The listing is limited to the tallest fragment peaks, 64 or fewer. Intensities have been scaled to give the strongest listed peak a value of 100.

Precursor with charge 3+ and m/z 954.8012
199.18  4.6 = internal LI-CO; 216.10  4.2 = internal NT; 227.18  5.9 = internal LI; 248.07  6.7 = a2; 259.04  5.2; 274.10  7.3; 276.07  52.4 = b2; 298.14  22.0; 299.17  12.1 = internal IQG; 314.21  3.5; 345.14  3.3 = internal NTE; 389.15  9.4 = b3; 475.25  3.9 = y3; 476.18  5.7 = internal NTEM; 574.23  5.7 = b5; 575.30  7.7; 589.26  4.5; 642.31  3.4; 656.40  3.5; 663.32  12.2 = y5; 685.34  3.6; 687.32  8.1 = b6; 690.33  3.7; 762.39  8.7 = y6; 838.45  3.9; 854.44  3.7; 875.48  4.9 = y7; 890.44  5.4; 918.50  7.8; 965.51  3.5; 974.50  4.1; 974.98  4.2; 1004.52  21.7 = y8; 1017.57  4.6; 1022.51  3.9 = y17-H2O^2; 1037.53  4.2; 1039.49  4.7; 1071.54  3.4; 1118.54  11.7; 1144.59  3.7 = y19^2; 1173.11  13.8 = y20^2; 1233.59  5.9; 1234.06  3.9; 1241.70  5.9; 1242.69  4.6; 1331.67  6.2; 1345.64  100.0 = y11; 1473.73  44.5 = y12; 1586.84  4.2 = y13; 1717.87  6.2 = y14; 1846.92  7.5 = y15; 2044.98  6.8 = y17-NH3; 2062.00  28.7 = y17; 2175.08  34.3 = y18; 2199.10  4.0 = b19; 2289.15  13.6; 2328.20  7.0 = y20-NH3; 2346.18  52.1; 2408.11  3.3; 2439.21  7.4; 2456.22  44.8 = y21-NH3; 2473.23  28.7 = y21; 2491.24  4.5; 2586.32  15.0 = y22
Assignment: DC[+57.0215]IQGLINTEMIKPEDEIVSTYHR isolated at M+1
Reliability: fairly high
Mods: carbamidomethylation on C2
Elemental formula: C122H197N33O42S2
Intensity explained: 69%
Backbone bonds with an ion: 16 of 23
Residues whose order the peaks leave open: D1-C2, N8-T9, P14-D16, S20-T21, Y22-R24

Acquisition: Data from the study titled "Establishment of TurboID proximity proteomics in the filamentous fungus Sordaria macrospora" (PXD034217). This one is from Sordaria macrospora. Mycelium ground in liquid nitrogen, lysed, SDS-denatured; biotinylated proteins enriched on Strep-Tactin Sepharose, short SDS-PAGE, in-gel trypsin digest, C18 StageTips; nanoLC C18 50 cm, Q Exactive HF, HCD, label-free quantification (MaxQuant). The sample: material: mycelium; medium: Sordaria Westergaard's medium with 50 nM biotin and 40 mg/L arginine; time: 4 days growth; treatment: biotin boost 10 µM, 30 min; extract: biotin affinity purification (Strep-Tactin). Digestion of the proteins employed trypsin. Instrument: Q Exactive HF. Multiply charged fragments may be listed at their singly charged m/z, since the data were charge-deconvoluted.